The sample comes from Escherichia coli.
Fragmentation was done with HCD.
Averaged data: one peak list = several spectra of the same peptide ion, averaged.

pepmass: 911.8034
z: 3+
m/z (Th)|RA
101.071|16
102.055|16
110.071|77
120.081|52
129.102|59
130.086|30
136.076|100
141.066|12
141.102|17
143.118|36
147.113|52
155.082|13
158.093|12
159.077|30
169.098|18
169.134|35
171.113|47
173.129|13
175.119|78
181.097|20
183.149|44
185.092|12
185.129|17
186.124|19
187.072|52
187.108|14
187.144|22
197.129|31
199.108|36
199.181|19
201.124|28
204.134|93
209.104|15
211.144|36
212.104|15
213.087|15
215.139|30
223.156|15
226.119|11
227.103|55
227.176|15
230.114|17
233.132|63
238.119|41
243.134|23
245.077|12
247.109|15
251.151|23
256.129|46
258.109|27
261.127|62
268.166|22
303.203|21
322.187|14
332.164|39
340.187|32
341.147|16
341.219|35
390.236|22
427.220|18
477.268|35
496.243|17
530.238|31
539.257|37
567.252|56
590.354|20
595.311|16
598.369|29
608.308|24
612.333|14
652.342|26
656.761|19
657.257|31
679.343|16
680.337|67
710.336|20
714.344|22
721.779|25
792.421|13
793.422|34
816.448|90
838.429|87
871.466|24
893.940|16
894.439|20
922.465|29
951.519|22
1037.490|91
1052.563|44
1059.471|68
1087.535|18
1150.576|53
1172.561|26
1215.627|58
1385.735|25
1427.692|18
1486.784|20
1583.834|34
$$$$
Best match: GEATAHLIEDIPTGIYTIPEISSVGK with a sodium ion in place of a proton (+21.982 Da) (unlocalised)
Confidence: 99%
Source protein: Soluble pyridine nucleotide transhydrogenase (sthA, P27306)
Location: 336-361
Protein's organism: Escherichia coli
Marked peaks: 136.076 immonium Y, 204.134 y2, 1037.490 b10, 838.429 y8, 110.071 immonium H, 680.337 b7, 129.102 y1-H2O, 1215.627 y11, 567.252 b6, 1150.576 b11, 187.072 b2, 147.113 y1, 171.113 int GI, 256.129 int PTG, 1052.563 y10, 183.149 int IP-CO, 238.119 int PTG-H2O, 539.257 a6, 199.108 int PT, 211.144 int IP, 143.118 int GI-CO, 477.268 y5, 1583.834 y15, 793.422 b8, 197.129 int TI-H2O, 159.077 a2, 215.139 int TI, 130.086 y1-NH3, 922.465 b9, 201.124 int IS, 258.109 b3, 652.342 a7, 1385.735 y13, 243.134 int IE, 251.151 int HL, 390.236 y4, 187.144 int TI-CO, 951.519 y9, 303.203 y3, 590.354 y6, 1486.784 y14, 181.097 int PT-H2O, 186.124 y2-H2O, 199.181 int LI-CO, 427.220 int DIPT, 230.114 a3, 102.055 immonium E, 341.147 b4-H2O, 223.156 int HL-CO, 227.176 int LI, 209.104 int AH, 322.187 int AHL, 187.108 y2-NH3, 792.421 y15++, 173.129 int IS-CO, 245.077 int ED